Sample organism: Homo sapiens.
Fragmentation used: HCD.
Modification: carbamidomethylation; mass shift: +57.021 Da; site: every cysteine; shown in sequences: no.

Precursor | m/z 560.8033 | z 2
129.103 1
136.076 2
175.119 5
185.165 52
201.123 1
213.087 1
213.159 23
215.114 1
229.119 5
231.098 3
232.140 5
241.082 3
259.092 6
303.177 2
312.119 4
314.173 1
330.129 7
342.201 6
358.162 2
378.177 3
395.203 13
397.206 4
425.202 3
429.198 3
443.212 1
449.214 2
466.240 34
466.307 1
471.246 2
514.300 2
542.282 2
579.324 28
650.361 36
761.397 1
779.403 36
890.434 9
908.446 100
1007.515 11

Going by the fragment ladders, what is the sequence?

From precursor m/z 560.8033 and charge 2+, the neutral mass comes to 1119.592 Da.

y series, reading in from the C-terminus, initial value water plus a proton (19.018):
y1 175.119: +156.101 = R
y2 232.140: +57.021 = G
y3 395.203: +163.063 = Y
y4 466.240: +71.037 = A
y5 579.324: +113.084 = L/I
y6 650.361: +71.037 = A
y7 779.403: +129.042 = E
y8 908.446: +129.043 = E
y9 1007.515: +99.069 = V
Interval from the last y ion to the full peptide (MH+): 113.08 = L/I

b series read N-terminus first; origin at a proton (1.007):
b2 213.159: +212.152 = possibly L/I + V (order not shown)
b3 342.201: +129.042 = E
b4 471.246: +129.045 = E
b5 542.282: +71.036 = A

The matching peptide is LVEEAIAYGR; 1119.592 Da is its calculated mass. Caveat: nothing in these steps tells L from I.

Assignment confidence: 0.99
Peaks accounted for:
  175.119 y1
  232.140 y2
  395.203 y3
  466.240 y4
  579.324 y5
  650.361 y6
  779.403 y7
  908.446 y8
  1007.515 y9
  213.159 b2
  342.201 b3
  471.246 b4
  542.282 b5
  215.114 y2-NH3
  378.177 y3-NH3
  449.214 y4-NH3
  761.397 y7-H2O
  890.434 y8-H2O
  185.165 a2
  201.123 internal VE-CO
  229.119 internal VE
  231.098 internal EE-CO
  241.082 internal EE-H2O
  259.092 internal EE
  312.119 internal EEA-H2O
  314.173 internal EAI
  330.129 internal EEA
  358.162 internal VEE
  429.198 internal VEEA
  443.212 internal EEAI
  136.076 Y immonium